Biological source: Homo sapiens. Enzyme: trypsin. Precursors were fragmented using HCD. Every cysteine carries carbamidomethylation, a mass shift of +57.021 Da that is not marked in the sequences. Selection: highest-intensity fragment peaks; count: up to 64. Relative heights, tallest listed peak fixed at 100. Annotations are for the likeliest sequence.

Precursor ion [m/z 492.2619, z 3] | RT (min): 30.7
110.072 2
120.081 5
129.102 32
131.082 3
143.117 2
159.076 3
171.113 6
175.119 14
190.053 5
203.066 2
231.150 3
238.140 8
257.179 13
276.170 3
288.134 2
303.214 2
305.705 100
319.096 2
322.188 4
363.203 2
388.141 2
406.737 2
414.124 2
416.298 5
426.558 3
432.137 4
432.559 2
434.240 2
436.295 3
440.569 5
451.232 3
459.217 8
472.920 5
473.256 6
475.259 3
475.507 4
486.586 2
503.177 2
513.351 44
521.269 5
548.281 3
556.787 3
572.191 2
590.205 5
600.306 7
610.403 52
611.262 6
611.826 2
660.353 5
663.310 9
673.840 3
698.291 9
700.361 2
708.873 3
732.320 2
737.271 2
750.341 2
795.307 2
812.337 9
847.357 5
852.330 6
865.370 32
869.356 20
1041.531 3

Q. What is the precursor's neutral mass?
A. 1473.764 Da, found by subtracting 1.00728 from the m/z and multiplying the difference by 3.

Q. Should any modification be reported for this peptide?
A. No.

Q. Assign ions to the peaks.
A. 175.119 -> y(1) +R; 303.214 -> y(2) +K; 416.298 -> y(3) +L; 513.351 -> y(4) +P; 257.179 -> y(4)²⁺; 610.403 -> y(5) +P; 305.705 -> y(5)²⁺; 406.737 -> y(7)²⁺ +SD; 1041.531 -> y(10) +GGD; 521.269 -> y(10)²⁺; 556.787 -> y(11)²⁺ +A; 600.306 -> y(12)²⁺ +S; 673.840 -> y(13)²⁺ +F; 276.170 -> b(2) +KF; 363.203 -> b(3) +S; 434.240 -> b(4) +A; 548.281 -> b(6) +GG; 663.310 -> b(7) +D; 750.341 -> b(8) +S; 865.370 -> b(9) +D; 847.357 -> b(9)-H2O; 486.586 -> precursor-NH3³⁺; 131.082 -> int SA-CO; 159.076 -> int SA; 203.066 -> int DS; 436.295 -> int PPLK; 120.081 -> Imm-F

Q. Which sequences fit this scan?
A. KFSAGGDSDPPLKR (confidence 99%)

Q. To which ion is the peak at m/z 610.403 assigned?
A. At m/z 610.403: y(5), corresponding to the last 5 residues (PPLKR), charge 1+.